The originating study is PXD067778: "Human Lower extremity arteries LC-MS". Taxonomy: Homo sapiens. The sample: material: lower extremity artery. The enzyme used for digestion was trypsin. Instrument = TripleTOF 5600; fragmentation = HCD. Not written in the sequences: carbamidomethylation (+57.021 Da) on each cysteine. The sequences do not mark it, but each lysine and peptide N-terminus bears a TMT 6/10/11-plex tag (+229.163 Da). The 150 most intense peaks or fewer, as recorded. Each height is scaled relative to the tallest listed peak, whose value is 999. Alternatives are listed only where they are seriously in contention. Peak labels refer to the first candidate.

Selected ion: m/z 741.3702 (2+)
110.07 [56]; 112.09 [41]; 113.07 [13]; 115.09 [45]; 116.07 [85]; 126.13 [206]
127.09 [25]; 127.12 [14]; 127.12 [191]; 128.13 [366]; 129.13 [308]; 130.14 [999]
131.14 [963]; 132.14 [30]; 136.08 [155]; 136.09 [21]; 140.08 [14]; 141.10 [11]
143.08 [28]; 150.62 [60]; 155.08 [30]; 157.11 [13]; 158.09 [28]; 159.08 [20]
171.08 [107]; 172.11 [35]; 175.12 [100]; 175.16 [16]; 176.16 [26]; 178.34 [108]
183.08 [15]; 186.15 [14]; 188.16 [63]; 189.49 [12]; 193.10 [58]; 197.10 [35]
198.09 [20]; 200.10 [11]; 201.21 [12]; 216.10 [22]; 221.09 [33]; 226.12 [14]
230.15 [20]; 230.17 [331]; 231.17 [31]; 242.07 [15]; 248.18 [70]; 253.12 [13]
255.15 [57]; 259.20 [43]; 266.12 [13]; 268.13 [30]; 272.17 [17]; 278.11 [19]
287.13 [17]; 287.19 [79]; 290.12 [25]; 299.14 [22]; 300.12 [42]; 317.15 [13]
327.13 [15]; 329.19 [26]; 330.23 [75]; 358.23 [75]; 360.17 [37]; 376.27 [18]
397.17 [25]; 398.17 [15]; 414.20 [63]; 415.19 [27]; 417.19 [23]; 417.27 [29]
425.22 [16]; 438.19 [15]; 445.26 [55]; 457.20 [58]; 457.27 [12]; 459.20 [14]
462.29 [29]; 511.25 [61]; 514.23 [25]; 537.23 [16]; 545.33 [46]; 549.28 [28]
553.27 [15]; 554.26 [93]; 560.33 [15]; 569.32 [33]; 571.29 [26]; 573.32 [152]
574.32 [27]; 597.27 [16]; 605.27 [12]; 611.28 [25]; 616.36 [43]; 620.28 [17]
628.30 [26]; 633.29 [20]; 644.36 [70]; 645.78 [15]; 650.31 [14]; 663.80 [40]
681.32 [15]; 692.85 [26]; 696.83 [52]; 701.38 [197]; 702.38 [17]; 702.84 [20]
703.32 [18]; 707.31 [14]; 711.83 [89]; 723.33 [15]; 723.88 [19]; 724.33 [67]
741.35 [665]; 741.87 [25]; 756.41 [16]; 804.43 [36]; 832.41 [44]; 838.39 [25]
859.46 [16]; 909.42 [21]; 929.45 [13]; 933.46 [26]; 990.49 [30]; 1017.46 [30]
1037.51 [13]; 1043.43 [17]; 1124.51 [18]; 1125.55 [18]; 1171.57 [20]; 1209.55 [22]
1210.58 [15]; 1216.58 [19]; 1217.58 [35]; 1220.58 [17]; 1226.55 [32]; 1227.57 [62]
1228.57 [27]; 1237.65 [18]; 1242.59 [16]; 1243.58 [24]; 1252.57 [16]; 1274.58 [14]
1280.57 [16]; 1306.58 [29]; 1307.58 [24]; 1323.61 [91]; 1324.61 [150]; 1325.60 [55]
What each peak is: 116.07 [y1], 272.17 [y2], 329.19 [y3], 549.28 [y5], 650.31 [y6], 838.39 [y8], 909.42 [y9], 1124.51 [y11], 287.19 [b1], 358.23 [b2], 445.26 [b3], 573.32 [b4], 644.36 [b5], 701.38 [b6], 832.41 [b7], 933.46 [b8], 990.49 [b9], 1210.58 [b11], 255.15 [y2-NH3], 633.29 [y6-NH3], 259.20 [a1], 330.23 [a2], 417.27 [a3], 545.33 [a4], 616.36 [a5], 804.43 [a7], 278.11 [GYG internal], 287.13 [ASQ internal], 290.12 [GMT internal], 112.09 [imm. R-NH3], 136.08 [imm. Y], 230.17 [cleaved tag], 126.13 [reporter], 127.12 [reporter], 128.13 [reporter], 129.13 [reporter], 130.14 [reporter], 131.14 [reporter], 132.14 [reporter 13C], 231.17 [cleaved tag 13C], 574.32 [b4 13C], 702.38 [b6 13C]
Top candidate: GASQAGMTGYGRP (prob. 99%)
Elemental formula: C59[13C]4H101N18[15N]O20S
Calculated monoisotopic mass: 1480.7296 Da
Error: -2.5 ppm
Bond coverage: 12 of 12
Neutral mass: 1480.726 Da
Termini: one end was not made by the enzyme
Order not fixed by the main ion series: none